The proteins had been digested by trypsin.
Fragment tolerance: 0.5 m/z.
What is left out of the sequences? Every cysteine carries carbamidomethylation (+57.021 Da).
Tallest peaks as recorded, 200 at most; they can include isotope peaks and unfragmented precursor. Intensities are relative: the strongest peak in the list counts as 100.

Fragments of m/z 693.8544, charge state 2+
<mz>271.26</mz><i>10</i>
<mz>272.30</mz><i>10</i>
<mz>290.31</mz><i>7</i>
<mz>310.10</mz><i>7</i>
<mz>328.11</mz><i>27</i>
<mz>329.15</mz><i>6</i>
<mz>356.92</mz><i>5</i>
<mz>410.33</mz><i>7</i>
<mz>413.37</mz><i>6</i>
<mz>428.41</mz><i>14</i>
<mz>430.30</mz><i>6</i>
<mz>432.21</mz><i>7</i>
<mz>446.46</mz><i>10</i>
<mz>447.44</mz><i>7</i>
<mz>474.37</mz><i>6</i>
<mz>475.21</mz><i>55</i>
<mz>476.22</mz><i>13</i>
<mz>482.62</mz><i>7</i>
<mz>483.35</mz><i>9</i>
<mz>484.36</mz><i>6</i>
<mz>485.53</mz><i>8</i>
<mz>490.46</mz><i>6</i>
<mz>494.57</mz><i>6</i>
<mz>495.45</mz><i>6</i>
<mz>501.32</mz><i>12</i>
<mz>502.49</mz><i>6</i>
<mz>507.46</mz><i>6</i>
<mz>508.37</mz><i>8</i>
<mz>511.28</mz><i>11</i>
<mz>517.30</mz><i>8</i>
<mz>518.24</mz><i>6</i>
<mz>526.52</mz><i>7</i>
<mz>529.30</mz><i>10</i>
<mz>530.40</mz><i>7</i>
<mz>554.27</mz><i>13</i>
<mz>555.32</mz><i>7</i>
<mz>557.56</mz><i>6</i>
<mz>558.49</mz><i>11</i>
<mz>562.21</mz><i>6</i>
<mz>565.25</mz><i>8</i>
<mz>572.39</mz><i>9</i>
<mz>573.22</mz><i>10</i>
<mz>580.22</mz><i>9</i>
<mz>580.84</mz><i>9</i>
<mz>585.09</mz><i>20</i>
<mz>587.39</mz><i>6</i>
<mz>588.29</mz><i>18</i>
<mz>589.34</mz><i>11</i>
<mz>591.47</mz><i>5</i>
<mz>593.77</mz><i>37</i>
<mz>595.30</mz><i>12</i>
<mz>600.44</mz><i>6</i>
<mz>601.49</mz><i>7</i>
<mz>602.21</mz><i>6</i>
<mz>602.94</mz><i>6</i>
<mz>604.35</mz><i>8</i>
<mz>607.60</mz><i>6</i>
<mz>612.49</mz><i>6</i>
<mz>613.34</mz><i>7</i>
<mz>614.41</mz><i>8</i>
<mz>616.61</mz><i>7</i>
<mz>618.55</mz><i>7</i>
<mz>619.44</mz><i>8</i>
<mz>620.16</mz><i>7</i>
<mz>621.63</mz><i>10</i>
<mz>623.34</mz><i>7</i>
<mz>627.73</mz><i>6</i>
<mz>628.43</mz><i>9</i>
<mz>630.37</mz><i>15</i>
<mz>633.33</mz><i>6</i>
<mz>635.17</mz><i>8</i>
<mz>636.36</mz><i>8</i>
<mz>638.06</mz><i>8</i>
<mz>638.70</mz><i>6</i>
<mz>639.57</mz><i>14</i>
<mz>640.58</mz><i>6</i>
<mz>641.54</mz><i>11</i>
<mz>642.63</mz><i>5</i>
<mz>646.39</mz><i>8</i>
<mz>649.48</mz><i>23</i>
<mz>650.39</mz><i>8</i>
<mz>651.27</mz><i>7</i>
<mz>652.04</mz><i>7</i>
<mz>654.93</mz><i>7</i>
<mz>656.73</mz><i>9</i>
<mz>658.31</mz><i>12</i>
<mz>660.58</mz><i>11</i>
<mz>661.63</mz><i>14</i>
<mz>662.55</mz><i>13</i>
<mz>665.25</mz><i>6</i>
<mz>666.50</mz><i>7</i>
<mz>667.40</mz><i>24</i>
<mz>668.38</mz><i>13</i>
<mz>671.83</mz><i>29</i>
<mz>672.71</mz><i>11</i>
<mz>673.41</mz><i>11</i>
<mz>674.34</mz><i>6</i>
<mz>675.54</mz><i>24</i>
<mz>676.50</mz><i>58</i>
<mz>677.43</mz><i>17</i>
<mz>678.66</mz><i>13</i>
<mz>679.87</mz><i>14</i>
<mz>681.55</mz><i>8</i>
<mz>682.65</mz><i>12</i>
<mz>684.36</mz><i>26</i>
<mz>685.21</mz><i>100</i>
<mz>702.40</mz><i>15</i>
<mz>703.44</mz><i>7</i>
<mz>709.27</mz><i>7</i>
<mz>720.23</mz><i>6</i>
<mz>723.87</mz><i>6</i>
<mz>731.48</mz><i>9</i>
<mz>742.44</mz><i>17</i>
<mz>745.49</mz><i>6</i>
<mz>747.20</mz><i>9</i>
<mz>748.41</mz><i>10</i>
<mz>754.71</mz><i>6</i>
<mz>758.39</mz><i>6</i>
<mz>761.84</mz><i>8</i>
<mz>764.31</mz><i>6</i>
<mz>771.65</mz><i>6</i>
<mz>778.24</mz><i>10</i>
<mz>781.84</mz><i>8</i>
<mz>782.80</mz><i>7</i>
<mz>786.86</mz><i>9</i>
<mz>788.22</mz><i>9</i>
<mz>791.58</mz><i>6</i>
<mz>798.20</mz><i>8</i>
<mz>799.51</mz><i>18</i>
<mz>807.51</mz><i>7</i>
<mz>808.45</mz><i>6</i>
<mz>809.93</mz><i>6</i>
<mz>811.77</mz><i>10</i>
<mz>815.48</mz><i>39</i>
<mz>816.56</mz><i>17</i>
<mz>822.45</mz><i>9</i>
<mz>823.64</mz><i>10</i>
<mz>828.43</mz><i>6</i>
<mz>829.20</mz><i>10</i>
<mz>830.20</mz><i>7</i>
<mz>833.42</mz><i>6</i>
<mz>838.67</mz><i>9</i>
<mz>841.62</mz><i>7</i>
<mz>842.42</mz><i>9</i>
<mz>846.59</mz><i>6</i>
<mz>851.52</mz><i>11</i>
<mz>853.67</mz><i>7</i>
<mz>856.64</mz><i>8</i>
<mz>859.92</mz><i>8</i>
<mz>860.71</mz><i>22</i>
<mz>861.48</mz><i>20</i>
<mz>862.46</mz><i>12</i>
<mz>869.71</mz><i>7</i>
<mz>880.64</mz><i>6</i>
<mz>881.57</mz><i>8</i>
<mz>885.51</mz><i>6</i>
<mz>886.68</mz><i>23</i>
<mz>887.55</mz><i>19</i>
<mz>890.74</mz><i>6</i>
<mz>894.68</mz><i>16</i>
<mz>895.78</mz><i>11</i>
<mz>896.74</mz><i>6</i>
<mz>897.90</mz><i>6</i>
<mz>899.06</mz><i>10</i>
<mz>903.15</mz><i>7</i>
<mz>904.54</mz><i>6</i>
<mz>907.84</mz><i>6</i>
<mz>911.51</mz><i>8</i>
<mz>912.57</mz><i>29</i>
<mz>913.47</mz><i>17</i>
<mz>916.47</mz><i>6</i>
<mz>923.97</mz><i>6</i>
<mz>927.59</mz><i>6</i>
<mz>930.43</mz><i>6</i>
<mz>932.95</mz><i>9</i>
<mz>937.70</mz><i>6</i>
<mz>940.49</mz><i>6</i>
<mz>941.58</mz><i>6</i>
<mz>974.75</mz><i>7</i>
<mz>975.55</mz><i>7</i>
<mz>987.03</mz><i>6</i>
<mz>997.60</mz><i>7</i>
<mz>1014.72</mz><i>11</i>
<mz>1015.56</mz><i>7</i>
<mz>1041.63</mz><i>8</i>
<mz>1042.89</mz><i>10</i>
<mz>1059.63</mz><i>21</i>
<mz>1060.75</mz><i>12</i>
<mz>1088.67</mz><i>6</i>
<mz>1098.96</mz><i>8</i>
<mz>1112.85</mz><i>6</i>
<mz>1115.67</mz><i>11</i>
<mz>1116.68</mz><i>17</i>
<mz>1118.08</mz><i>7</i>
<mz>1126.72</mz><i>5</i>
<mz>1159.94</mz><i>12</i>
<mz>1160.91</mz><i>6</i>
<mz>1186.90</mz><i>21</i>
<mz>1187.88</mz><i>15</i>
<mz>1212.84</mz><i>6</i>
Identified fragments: precursor-H2O++ 685.21 | y4 475.21 | y7 815.48 | y11++ 593.77 | b9 912.57 | y3 328.11 | b7-H2O 667.40 | b10 1059.63 | b8 799.51 | y5 588.29 | b9 M+1 913.47 | b11 1116.68 | y7 M+1 816.56 | y6 702.40 | y4 M+1 476.22 | b5 501.32 | b10 M+1 1060.75 | y10++ 558.49 | y10 1115.67 | y2 271.26 | b6 572.39 | b5-H2O 483.35 | b10-H2O 1041.63 | y6 M+1 703.44 | b5 M+1 502.49
First choice: TVATQALNIFGDH 0.99
Modifications: none; Calculated mass: 1385.6939 Da; Precursor error: +0.2 ppm; Intensity explained: 25%; Backbone bonds with an ion: 9 of 12; Observed mass: 1385.694 Da; Residues whose order the peaks leave open: T1-V2, T4-Q5, D12-H13